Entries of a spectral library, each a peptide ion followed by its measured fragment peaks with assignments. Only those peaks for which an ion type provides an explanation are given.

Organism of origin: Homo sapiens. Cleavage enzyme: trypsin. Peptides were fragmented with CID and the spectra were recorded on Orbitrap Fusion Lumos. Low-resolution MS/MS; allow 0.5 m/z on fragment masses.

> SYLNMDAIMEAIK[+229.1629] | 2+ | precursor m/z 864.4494
376.26 (999) = y1, 377.23 (239) = y1 13C, 489.36 (482) = y2, 490.34 (191) = y2 13C, 560.38 (356) = y3, 689.40 (380) = y4, 690.39 (212) = y4 13C, 777.24 (88) = b7-H2O, 820.45 (716) = y5, 891.36 (194) = b8-NH3,
892.35 (115) = b8-NH3 13C, 908.48 (241) = b8, 933.54 (178) = y6, 1039.46 (111) = b9, 1119.69 (170) = y8, 1168.50 (110) = b10, 1169.46 (102) = b10 13C, 1222.53 (156) = b11-NH3, 1239.63 (196) = b11, 1335.62 (201) = b12-NH3,
1336.63 (127) = b12-NH3 13C, 1352.60 (296) = b12
Probability: 0.99

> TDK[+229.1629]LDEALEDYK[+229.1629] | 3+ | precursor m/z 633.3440
376.33 (644) = y1, 484.51 (76) = y6 2+, 492.74 (187) = b7-H2O 2+, 501.77 (311) = b7 2+, 539.39 (562) = y2, 540.46 (158) = y2 13C, 558.44 (859) = b8 2+, 606.37 (84) = y8 2+, 613.82 (282) = b9-H2O 2+, 622.95 (534) = b9 2+,
654.41 (999) = y3, 655.48 (222) = y3 13C, 671.48 (97) = b10-H2O 2+, 680.52 (741) = b10 2+, 687.45 (85) = b4, 761.78 (411) = b11 2+, 765.40 (107) = y4-H2O, 783.41 (874) = y4, 802.44 (90) = b5, 896.50 (173) = y5,
931.54 (75) = b6, 1002.55 (143) = b7
Probability: 0.99